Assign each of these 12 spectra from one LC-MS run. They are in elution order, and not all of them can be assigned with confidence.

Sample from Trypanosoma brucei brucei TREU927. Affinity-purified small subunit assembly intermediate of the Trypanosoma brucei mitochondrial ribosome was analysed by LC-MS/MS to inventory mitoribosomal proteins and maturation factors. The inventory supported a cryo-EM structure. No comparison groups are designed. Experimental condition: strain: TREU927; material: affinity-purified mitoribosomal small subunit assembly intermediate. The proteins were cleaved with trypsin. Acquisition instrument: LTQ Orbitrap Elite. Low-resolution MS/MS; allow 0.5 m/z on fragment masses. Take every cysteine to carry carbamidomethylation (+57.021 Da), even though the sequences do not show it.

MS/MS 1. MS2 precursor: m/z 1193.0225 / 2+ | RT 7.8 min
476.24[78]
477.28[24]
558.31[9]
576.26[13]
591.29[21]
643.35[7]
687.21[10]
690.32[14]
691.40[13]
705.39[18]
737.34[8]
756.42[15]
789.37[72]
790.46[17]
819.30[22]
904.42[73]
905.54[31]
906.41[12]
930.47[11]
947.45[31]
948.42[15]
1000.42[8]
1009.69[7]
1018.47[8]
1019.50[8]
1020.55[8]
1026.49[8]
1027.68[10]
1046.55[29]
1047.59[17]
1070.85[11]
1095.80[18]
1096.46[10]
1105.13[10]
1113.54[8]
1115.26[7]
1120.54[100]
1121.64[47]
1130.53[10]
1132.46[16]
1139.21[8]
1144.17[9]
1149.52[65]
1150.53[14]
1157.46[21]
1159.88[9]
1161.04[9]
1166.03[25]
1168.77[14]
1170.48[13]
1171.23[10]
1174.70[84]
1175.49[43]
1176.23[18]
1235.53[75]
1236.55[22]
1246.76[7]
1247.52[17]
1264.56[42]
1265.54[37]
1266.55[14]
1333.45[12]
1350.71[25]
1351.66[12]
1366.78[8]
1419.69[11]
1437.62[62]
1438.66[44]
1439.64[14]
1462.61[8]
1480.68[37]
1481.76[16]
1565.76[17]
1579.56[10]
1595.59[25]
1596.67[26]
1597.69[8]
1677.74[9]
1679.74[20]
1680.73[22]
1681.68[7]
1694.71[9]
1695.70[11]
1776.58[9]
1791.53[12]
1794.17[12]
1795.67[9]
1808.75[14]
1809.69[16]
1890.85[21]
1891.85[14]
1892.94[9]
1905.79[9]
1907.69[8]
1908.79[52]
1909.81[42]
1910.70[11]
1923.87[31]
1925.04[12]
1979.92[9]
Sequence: ASSSKDENKSDDTDDVVDAETR via the M+1 peak
Estimated confidence: almost certain, 99%
Neutral mass: 2384.030 Da (M+1 peak) | Order not shown by the fragments: A1-S2, E20-R22
Peak assignments: 476.24: y4; 591.29: y5; 690.32: y6; 789.37: y7; 904.42: y8; 1019.50: y9; 1120.54: y10; 1235.53: y11; 1350.71: y12; 1437.62: y13; 1565.76: y14; 1679.74: y15; 1808.75: y16; 1923.87: y17; 1026.49: y18++; 1113.54: y20++; 576.26: b6; 705.39: b7; 819.30: b8; 947.45: b9; 1149.52: b11; 1264.56: b12; 1480.68: b14; 1595.59: b15; 1694.71: b16; 1908.79: b18; 1979.92: b19; 1905.79: y17-H2O; 558.31: b6-H2O; 687.21: b7-H2O; 930.47: b9-NH3; 1132.46: b11-NH3; 1247.52: b12-NH3; 1462.61: b14-H2O; 1677.74: b16-NH3; 1890.85: b18-H2O; 477.28: y4 iso1; 790.46: y7 iso1; 905.54: y8 iso1; 948.42: b9 iso1; 1121.64: y10 iso1; 1150.53: b11 iso1; 1236.55: y11 iso1; 1265.54: b12 iso1; 1351.66: y12 iso1; 1438.66: y13 iso1; 1481.76: b14 iso1; 1596.67: b15 iso1; 1680.73: y15 iso1; 1695.70: b16 iso1; 1809.69: y16 iso1; 1891.85: b18-H2O iso1; 1909.81: b18 iso1; 1925.04: y17 iso1

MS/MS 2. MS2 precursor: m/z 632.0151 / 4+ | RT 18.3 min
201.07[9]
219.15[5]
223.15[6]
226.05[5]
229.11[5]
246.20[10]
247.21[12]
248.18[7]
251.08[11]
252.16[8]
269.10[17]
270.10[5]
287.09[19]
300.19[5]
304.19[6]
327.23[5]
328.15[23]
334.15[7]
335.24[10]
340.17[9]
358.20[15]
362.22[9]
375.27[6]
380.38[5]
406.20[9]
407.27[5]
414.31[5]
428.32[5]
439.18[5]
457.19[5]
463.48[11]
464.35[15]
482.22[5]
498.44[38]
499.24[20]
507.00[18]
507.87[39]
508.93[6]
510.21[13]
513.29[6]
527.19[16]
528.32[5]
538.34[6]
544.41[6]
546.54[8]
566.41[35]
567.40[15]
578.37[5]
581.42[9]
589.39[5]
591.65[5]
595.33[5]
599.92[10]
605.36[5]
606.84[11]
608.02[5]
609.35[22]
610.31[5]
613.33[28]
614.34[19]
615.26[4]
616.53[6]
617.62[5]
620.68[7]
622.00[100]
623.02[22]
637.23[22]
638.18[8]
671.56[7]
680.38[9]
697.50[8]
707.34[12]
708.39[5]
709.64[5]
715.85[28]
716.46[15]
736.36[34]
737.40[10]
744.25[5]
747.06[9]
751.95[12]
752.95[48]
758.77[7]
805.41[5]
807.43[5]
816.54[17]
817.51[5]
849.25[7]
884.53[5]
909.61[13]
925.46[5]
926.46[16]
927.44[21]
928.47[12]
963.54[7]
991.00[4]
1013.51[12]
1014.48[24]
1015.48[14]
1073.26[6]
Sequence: HIEPTEWECCHCGAVNHMTR via the M+1 peak
Estimated confidence: almost certain, 98%
Neutral mass: 2524.031 Da (M+1 peak) | Order not shown by the fragments: H1-I2, P4-T5, C9-G13, V15-N16, H17-R20
Peak assignments: 544.41: y4; 751.95: y12++; 816.54: y13++; 909.61: y14++; 606.84: y14+++; 715.85: y17+++; 251.08: b2; 578.37: b5; 707.34: b6; 566.41: b13+++; 884.53: b14++; 991.00: b16++; 527.19: y4-NH3; 362.22: b3-H2O; 223.15: a2; 528.32: y4-NH3 iso1; 708.39: b6 iso1

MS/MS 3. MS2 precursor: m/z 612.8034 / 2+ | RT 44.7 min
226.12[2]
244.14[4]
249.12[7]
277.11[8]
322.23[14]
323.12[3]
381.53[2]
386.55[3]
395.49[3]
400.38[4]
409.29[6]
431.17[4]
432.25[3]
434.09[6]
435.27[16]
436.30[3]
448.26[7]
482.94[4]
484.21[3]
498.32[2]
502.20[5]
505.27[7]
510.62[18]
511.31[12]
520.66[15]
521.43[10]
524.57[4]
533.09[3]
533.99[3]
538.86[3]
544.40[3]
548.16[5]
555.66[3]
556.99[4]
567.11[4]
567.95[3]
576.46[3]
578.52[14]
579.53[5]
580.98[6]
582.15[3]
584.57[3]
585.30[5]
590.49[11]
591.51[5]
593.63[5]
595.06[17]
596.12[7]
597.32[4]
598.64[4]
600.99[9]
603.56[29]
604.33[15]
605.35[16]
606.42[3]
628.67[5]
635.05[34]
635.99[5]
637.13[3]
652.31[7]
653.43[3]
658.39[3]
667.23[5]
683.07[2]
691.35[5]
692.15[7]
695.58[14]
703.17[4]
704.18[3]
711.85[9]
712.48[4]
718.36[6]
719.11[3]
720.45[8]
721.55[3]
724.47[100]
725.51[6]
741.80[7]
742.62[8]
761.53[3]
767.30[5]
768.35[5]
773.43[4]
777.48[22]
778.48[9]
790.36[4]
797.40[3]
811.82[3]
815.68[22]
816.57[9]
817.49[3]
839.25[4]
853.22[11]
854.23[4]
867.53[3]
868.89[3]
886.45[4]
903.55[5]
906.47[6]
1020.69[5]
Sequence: GFNEGN[Deamidated]GLLFR
Estimated confidence: almost certain, 98%
Neutral mass: 1223.592 Da | Order not shown by the fragments: G1-N3, G7-L8, F10-R11
Peak assignments: 322.23: y2; 435.27: y3; 605.35: y5; 720.45: y6; 777.48: y7; 906.47: y8; 448.26: b4; 505.27: b5; 790.36: b8; 903.55: b9; 431.17: b4-NH3; 773.43: b8-NH3; 886.45: b9-NH3; 436.30: y3 iso1; 606.42: y5 iso1; 721.55: y6 iso1; 778.48: y7 iso1

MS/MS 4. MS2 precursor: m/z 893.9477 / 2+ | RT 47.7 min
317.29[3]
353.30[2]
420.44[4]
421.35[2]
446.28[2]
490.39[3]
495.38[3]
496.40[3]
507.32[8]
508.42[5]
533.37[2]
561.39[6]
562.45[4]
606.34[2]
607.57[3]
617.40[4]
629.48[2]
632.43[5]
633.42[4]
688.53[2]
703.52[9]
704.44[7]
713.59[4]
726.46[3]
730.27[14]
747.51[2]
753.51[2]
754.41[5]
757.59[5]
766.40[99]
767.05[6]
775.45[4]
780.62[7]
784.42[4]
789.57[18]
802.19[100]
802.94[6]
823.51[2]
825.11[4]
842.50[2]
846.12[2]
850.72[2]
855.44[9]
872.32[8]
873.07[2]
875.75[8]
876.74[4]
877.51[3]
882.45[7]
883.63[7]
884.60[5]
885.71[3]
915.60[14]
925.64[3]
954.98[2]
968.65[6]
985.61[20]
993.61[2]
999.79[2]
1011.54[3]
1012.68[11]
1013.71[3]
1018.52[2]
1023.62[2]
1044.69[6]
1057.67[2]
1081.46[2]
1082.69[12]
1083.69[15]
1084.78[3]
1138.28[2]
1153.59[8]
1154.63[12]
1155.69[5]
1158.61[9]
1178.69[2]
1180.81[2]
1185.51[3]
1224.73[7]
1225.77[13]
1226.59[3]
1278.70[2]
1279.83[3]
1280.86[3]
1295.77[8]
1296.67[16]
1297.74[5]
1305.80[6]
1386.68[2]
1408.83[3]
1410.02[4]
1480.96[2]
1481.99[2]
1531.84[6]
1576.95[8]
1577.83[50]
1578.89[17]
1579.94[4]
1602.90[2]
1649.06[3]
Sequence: HAPALAAAAEEFVSSSAR via the M+2 peak
Estimated confidence: highly likely, 90%
Neutral mass: 1785.881 Da (M+2 peak) | Order not shown by the fragments: H1-A2, P3-A4, S15-R18
Peak assignments: 420.44: y4; 507.32: y5; 606.34: y6; 753.51: y7; 882.45: y8; 1011.54: y9; 1082.69: y10; 1153.59: y11; 1224.73: y12; 1295.77: y13; 1408.83: y14; 1576.95: y16; 561.39: b6; 632.43: b7; 703.52: b8; 993.61: y9-H2O

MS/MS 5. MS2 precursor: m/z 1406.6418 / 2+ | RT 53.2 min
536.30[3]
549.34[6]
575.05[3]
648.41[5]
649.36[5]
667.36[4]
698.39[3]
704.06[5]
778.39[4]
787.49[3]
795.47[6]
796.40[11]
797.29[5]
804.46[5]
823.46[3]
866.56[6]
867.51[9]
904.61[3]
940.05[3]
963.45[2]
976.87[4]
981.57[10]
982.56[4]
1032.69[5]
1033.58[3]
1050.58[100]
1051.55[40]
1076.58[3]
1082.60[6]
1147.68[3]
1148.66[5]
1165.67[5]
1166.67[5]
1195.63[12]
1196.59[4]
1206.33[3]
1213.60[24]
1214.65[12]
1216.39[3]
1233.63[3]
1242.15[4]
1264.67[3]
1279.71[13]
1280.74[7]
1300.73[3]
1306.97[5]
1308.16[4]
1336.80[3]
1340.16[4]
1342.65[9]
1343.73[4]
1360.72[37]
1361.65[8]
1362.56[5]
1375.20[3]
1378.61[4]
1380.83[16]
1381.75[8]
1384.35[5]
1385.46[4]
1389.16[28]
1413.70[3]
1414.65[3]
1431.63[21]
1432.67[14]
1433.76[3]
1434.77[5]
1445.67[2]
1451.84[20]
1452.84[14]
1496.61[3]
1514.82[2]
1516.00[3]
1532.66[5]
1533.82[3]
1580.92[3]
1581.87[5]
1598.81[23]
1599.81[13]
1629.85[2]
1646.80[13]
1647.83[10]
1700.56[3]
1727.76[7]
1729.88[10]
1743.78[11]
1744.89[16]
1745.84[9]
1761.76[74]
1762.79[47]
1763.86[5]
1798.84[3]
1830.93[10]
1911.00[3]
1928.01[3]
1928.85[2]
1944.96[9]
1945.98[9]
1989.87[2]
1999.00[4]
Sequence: HEGETLEANTMFATNDPSAFVSDTVK via the M+1 peak
Estimated confidence: almost certain, 99%
Neutral mass: 2811.269 Da (M+1 peak) | Order not shown by the fragments: H1-L6, P17-S18, S22-K26
Peak assignments: 549.34: y5; 648.41: y6; 795.47: y7; 866.56: y8; 1050.58: y10; 1165.67: y11; 1279.71: y12; 1380.83: y13; 1451.84: y14; 1598.81: y15; 1729.88: y16; 1830.93: y17; 1944.96: y18; 667.36: b6; 796.40: b7; 867.51: b8; 981.57: b9; 1082.60: b10; 1213.60: b11; 1360.72: b12; 1431.63: b13; 1532.66: b14; 1646.80: b15; 1761.76: b16; 1032.69: y10-H2O; 1147.68: y11-H2O; 1148.66: y11-NH3; 1434.77: y14-NH3; 1580.92: y15-H2O; 1581.87: y15-NH3; 536.30: b5-H2O; 963.45: b9-H2O; 1195.63: b11-H2O; 1342.65: b12-H2O; 1413.70: b13-H2O; 1414.65: b13-NH3; 1514.82: b14-H2O; 1629.85: b15-NH3; 1743.78: b16-H2O; 797.29: b7 iso1; 982.56: b9 iso1; 1051.55: y10 iso1; 1166.67: y11 iso1; 1214.65: b11 iso1; 1280.74: y12 iso1; 1361.65: b12 iso1; 1381.75: y13 iso1; 1432.67: b13 iso1; 1452.84: y14 iso1; 1533.82: b14 iso1; 1599.81: y15 iso1; 1647.83: b15 iso1; 1762.79: b16 iso1

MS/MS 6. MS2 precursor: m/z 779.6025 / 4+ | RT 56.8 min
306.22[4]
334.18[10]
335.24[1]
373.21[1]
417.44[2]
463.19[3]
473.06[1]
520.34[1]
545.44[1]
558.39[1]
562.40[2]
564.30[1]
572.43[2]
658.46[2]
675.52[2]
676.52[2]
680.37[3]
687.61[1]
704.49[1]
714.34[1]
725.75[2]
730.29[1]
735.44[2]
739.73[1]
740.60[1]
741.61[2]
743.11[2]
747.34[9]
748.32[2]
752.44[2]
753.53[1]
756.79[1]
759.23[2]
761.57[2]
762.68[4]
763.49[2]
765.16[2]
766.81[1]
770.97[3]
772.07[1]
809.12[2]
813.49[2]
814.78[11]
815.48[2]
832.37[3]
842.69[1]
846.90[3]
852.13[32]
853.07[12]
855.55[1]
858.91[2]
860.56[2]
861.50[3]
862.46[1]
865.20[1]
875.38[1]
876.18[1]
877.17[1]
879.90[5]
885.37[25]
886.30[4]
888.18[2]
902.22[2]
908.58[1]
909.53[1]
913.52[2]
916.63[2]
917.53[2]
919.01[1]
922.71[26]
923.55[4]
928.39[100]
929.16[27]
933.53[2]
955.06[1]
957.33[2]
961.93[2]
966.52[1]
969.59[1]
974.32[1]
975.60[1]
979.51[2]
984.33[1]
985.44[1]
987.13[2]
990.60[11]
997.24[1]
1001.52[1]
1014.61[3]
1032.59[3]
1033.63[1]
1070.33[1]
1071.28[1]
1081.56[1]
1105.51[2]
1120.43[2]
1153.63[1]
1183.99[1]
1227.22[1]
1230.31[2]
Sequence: FWEVISDEHGVDPTGTYQGDSDLQLER with a sodium ion in place of a proton (+21.982 Da); the site is not settled
Estimated confidence: highly likely, 90%
Neutral mass: 3114.381 Da
Peak assignments: 860.56: y7; 1032.59: y9; 987.13: y18++; 747.34: y20+++; 814.78: y22+++; 852.13: y23+++; 885.37: y24+++; 928.39: y25+++; 990.60: y26+++; 334.18: b2; 463.19: b3; 562.40: b4; 675.52: b5; 1014.61: y9-H2O; 306.22: a2; 1033.63: y9 iso1

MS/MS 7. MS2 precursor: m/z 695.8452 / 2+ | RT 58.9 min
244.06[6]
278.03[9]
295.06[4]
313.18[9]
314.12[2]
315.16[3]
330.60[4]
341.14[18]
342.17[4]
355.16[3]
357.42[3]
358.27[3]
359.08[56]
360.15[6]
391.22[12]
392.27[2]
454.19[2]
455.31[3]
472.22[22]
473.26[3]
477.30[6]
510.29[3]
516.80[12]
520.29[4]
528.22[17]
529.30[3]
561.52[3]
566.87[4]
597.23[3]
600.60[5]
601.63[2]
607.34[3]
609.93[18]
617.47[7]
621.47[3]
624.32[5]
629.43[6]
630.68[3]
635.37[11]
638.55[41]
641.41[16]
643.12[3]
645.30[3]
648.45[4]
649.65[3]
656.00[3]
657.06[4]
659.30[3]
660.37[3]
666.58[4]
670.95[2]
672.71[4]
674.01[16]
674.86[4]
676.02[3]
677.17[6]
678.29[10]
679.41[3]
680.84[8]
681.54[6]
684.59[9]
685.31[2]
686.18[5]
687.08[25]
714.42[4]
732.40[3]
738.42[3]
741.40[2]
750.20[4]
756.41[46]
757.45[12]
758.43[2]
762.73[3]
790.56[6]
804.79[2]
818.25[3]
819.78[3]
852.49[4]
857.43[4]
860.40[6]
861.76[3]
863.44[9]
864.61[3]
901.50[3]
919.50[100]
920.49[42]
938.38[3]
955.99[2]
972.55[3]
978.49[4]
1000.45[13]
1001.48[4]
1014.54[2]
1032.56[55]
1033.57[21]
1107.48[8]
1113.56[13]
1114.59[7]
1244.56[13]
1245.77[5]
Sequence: N[Deamidated]GWLYDLHLMK
Estimated confidence: almost certain, 98%
Neutral mass: 1389.676 Da | Order not shown by the fragments: none
Peak assignments: 278.03: y2; 391.22: y3; 528.22: y4; 641.41: y5; 756.41: y6; 919.50: y7; 1032.56: y8; 516.80: y8++; 609.93: y9++; 638.55: y10++; 359.08: b3; 472.22: b4; 635.37: b5; 863.44: b7; 1000.45: b8; 1113.56: b9; 1244.56: b10; 510.29: y4-H2O; 624.32: y5-NH3; 738.42: y6-H2O; 901.50: y7-H2O; 1014.54: y8-H2O; 341.14: b3-H2O; 454.19: b4-H2O; 732.40: b6-H2O; 607.34: a5; 687.08: prec-H2O++; 360.15: b3 iso1; 392.27: y3 iso1; 473.26: b4 iso1; 529.30: y4 iso1; 757.45: y6 iso1; 864.61: b7 iso1; 920.49: y7 iso1; 1001.48: b8 iso1; 1033.57: y8 iso1; 1114.59: b9 iso1

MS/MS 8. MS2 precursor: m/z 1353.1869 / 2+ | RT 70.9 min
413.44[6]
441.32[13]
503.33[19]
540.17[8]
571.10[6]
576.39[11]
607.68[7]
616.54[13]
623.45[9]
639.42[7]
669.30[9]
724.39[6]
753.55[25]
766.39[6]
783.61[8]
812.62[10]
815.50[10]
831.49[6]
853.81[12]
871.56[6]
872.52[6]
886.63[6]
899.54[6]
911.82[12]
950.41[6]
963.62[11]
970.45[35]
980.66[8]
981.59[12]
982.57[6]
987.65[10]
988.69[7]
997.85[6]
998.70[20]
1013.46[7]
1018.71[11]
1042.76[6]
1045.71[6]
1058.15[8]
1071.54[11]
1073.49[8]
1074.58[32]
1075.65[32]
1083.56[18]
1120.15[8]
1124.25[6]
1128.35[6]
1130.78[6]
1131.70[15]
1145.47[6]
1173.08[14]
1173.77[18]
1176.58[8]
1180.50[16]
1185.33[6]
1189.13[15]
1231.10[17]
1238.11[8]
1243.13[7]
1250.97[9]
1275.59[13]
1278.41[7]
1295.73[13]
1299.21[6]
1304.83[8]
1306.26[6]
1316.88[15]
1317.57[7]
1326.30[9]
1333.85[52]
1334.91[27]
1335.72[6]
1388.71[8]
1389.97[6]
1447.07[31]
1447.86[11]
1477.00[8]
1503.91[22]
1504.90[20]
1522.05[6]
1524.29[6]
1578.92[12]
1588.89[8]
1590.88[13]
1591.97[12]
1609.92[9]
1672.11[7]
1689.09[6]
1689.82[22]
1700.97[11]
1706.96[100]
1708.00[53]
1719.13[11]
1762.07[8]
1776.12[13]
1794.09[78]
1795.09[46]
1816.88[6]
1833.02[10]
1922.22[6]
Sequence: DLVLVENQSPYLCVSSFHLAIDGK via the M+1 peak
Estimated confidence: almost certain, 98%
Neutral mass: 2704.359 Da (M+1 peak) | Order not shown by the fragments: D1-V3, V5-E6, S16-F17, A20-K24
Peak assignments: 503.33: y5; 616.54: y6; 753.55: y7; 987.65: y9; 1074.58: y10; 1173.77: y11; 1333.85: y12; 1447.07: y13; 1609.92: y14; 1706.96: y15; 1794.09: y16; 1922.22: y17; 1018.71: y18++; 1189.13: y21++; 441.32: b4; 669.30: b6; 783.61: b7; 911.82: b8; 998.70: b9; 1689.09: y15-H2O; 766.39: b7-NH3; 980.66: b9-H2O; 981.59: b9-NH3; 1700.97: b15-NH3; 413.44: a4; 1503.91: a13; 982.57: b9-NH3 iso1; 988.69: y9 iso1; 1334.91: y12 iso1; 1708.00: y15 iso1; 1795.09: y16 iso1

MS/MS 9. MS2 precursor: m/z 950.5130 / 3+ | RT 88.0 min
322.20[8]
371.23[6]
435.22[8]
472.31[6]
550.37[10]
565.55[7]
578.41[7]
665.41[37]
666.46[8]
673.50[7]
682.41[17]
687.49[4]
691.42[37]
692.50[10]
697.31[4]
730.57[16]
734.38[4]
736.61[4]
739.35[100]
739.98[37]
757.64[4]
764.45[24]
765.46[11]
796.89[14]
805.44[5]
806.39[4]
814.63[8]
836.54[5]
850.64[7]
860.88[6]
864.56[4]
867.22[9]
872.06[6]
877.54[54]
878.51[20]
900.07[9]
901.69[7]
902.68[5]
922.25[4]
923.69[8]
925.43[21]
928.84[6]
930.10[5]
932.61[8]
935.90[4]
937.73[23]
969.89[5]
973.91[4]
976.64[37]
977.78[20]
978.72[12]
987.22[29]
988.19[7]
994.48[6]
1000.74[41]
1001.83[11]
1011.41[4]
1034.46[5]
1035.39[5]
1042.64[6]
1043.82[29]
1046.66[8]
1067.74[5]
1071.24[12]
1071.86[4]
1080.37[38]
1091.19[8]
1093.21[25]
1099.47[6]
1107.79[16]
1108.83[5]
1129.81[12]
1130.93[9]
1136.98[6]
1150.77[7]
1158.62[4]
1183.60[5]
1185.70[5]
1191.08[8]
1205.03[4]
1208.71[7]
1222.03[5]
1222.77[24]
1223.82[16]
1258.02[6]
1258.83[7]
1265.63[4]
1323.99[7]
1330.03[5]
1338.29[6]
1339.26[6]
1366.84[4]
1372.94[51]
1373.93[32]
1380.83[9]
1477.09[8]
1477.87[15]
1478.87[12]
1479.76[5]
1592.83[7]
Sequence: TIIHLLPLVEQDPGTN[Deamidated]MVLVDDIFR
Estimated confidence: almost certain, 98%
Neutral mass: 2848.517 Da | Order not shown by the fragments: T1-L5, P7-L8, G14-T15, D22-I23
Peak assignments: 322.20: y2; 550.37: y4; 665.41: y5; 764.45: y6; 877.54: y7; 976.64: y8; 1107.79: y9; 1222.77: y10; 1380.83: y12; 1477.87: y13; 739.35: y13++; 1592.83: y14; 796.89: y14++; 925.43: y16++; 1080.37: y19++; 578.41: b5; 901.69: b8; 1000.74: b9; 1129.81: b10; 565.55: b10++; 1372.94: b12; 814.63: b15++; 872.06: b16++; 937.73: b17++; 987.22: b18++; 1043.82: b19++; 1093.21: b20++; 1150.77: b21++; 1338.29: b24++; 730.57: y13-H2O++; 1071.24: y19-H2O++; 673.50: b6-H2O; 666.46: y5 iso1; 765.46: y6 iso1; 878.51: y7 iso1; 902.68: b8 iso1; 977.78: y8 iso1; 1001.83: b9 iso1; 1108.83: y9 iso1; 1130.93: b10 iso1; 1223.82: y10 iso1; 1373.93: b12 iso1; 1478.87: y13 iso1

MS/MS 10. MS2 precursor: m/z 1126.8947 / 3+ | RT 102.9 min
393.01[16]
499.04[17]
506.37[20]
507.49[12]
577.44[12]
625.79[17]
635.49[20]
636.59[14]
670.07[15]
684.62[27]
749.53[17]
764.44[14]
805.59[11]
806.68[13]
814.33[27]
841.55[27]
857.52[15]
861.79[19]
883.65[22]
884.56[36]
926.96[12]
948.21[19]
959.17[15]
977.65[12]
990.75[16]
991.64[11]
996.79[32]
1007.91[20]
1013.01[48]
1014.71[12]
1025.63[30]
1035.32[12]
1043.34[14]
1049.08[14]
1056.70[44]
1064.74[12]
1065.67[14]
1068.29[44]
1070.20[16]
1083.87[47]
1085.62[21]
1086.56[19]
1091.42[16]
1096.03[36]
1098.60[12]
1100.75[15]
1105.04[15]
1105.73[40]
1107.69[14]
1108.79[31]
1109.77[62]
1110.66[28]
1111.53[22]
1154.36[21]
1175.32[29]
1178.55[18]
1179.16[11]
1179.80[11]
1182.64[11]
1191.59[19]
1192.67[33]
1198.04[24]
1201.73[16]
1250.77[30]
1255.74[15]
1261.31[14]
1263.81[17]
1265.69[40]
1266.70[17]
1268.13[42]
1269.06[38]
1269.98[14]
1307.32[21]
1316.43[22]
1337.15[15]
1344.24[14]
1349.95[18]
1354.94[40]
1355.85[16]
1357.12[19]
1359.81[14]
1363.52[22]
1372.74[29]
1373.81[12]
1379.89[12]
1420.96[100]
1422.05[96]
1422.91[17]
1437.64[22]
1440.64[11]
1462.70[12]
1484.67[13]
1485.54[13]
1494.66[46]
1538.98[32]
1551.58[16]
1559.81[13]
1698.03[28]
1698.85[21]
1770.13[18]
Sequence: RLADVEAQLLSASPSAAGDFLCDELLELMSR via the M+1 peak
Estimated confidence: highly likely, 95%
Neutral mass: 3377.662 Da (M+1 peak) | Order not shown by the fragments: R1-E6, A7-Q8, S11-S13, P14-S15, G18-L21, L28-R31
Peak assignments: 506.37: y4; 635.49: y5; 861.79: y7; 990.75: y8; 1105.73: y9; 1265.69: y10; 1698.03: y14; 684.62: b6; 883.65: b8; 996.79: b9; 499.04: b9++; 1109.77: b10; 1354.94: b13; 1538.98: b15; 805.59: b16++; 1179.80: b11-NH3; 1363.52: b26-H2O++; 991.64: y8 iso1; 1110.66: b10 iso1; 1266.70: y10 iso1; 1355.85: b13 iso1; 1698.85: y14 iso1

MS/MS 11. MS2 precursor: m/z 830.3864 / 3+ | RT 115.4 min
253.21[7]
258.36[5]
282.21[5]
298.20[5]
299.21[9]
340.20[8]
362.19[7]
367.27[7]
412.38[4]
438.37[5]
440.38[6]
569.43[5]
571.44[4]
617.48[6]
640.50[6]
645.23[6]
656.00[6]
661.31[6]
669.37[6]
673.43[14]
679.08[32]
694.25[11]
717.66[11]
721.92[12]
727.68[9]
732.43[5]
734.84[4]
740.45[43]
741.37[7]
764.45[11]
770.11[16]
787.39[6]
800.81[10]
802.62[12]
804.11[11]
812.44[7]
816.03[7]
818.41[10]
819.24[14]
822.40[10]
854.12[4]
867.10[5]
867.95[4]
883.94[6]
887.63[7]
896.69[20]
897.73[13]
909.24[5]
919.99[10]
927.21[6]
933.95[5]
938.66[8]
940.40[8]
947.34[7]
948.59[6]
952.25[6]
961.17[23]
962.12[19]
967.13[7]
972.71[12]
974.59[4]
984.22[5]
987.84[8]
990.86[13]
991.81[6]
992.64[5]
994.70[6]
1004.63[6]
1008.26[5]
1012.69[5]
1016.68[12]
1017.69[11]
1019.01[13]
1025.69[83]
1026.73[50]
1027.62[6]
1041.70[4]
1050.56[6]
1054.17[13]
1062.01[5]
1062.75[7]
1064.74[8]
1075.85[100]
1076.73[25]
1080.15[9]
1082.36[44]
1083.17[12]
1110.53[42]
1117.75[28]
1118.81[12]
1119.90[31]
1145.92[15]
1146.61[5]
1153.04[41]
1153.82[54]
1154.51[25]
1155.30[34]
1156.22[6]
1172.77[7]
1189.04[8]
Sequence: unassigned
Neutral mass: 2488.137 Da

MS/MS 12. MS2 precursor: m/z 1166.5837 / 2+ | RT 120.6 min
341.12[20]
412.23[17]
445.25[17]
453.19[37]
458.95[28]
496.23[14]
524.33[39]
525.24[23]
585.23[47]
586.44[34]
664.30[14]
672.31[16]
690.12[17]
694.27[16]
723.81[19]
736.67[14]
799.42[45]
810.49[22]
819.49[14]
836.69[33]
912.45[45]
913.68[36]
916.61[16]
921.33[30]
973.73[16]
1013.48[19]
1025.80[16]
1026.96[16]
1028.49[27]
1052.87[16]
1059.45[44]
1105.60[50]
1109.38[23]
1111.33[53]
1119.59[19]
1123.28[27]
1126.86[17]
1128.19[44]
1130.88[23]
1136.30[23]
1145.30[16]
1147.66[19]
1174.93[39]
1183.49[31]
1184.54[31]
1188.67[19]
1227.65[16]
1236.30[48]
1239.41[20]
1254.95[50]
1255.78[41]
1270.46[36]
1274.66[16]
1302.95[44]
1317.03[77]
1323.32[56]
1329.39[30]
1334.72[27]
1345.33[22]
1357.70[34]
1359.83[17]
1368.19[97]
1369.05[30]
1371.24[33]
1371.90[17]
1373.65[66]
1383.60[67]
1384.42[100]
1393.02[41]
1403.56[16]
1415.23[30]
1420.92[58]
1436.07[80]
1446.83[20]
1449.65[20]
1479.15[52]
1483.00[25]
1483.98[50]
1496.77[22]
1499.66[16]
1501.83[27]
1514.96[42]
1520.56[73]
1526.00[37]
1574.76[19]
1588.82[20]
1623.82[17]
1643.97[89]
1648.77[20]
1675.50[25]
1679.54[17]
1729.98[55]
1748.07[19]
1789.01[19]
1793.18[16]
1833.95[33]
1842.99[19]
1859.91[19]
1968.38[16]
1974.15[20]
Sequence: EPEDAFCDIQ[Deamidated]TIIDVLLSPR
Estimated confidence: more likely than not, 80%
Alternative assignments: EPEDAFCDIQTIIDVLLSPR via the M+1 peak (less likely, 10%)
Neutral mass: 2331.153 Da
Peak assignments, assuming the first: 585.23: y5; 799.42: y7; 912.45: y8; 1025.80: y9; 1126.86: y10; 1255.78: y11; 1483.98: y13; 1643.97: y14; 1648.77: b14; 1974.15: b17; 453.19: b4-H2O; 524.33: b5-H2O; 1059.45: b9-H2O; 1403.56: b12-NH3; 1842.99: b16-H2O